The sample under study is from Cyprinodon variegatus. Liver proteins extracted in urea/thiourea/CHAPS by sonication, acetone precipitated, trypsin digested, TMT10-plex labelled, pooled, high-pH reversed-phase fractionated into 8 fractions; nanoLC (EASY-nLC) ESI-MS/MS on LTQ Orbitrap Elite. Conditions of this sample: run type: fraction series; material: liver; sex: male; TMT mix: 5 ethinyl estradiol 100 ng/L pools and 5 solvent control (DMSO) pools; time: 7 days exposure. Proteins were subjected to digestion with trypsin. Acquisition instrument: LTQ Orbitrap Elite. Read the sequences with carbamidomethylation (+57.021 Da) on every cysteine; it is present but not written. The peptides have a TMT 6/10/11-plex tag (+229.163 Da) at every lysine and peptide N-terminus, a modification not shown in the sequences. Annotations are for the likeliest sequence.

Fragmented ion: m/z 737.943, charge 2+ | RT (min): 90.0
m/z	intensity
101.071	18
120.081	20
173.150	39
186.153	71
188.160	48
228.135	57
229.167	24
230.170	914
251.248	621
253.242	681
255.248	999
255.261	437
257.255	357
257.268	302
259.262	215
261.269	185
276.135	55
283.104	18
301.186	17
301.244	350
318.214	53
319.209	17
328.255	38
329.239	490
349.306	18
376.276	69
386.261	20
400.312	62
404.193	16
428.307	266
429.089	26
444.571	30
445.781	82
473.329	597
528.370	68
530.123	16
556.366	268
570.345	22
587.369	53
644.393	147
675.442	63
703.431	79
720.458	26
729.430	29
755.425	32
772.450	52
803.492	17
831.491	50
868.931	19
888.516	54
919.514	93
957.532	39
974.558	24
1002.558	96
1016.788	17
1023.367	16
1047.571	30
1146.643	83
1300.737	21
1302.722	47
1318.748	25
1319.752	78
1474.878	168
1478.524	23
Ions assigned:
m/z 376.276: y1
m/z 473.329: y2
m/z 587.369: y3
m/z 644.393: y4
m/z 772.450: y5
m/z 919.514: y6
m/z 1047.571: y7
m/z 1146.643: y8
m/z 329.239: b1
m/z 428.307: b2
m/z 556.366: b3
m/z 703.431: b4
m/z 831.491: b5
m/z 888.516: b6
m/z 1002.558: b7
m/z 570.345: y3-NH3
m/z 755.425: y5-NH3
m/z 301.244: a1
m/z 400.312: a2
m/z 528.370: a3
m/z 675.442: a4
m/z 803.492: a5
m/z 974.558: a7
m/z 729.430: prec-NH3++
m/z 1474.878: prec
m/z 404.193: int. QFQ
m/z 101.071: imm. Q
m/z 120.081: imm. F
m/z 230.170: tag ion
Suggested sequence: VVQFQGNPK (confident)
PTMs: only the fixed ones | Theoretical neutral mass: 1473.8709 Da | Explained intensity: 47% | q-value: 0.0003